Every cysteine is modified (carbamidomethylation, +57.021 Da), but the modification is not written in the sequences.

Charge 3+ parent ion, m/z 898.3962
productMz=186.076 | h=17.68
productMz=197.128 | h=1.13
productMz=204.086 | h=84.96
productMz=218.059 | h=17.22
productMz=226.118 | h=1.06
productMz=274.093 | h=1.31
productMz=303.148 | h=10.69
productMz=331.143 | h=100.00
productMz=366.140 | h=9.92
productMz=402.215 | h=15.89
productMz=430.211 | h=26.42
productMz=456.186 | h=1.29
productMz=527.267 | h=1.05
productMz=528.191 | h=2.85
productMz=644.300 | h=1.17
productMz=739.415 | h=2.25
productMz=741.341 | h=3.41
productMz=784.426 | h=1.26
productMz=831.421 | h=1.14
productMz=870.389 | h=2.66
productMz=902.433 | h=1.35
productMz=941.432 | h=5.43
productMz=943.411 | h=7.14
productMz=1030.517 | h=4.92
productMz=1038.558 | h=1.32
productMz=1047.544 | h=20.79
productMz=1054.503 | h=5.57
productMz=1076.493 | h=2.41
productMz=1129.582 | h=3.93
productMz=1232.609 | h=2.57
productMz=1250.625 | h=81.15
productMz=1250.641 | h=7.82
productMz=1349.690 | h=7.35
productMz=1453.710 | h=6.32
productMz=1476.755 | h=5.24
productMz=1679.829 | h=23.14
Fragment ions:
* 1047.54 = y9
* 218.06 = b2
* 331.14 = b3
* 430.21 = b4
* 527.27 = b5
* 739.42 = b7
* 1030.52 = y9-NH3
* 1129.58 = y10-NH3
* 303.15 = a3
* 402.22 = a4
* 186.08 = HexNAc-H2O oxonium
* 204.09 = HexNAc oxonium
* 366.14 = HexHexNAc oxonium
* 528.19 = Hex2HexNAc oxonium
* 1476.76 = Y0
* 1679.83 = Y1
* 197.13 = int(VP)
Match: CGLVPVLAENYN[Glycan:HexNAc2Hex5]K, probable, 90%
Mods: an N-glycan of composition HexNAc2Hex5 on N12 | Theoretical neutral mass: 2692.1671 Da | Precursor error: -0.1 ppm | Bond coverage: 5 of 12 | Protein match: Serotransferrin (TF, P02787) | Residues: 421-433 | Organism: Homo sapiens | Observed mass: 2692.167 Da | Residues whose order the peaks leave open: C1-G2, V6-L7, A8-K13

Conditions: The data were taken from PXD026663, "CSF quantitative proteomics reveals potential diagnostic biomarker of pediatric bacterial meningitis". Sample source (organism): Homo sapiens. The digestion used trypsin. Tandem mass spectra were obtained on Q Exactive. The peak lists were processed by MaxQuant, which moves fragments of known charge to their 1+ m/z.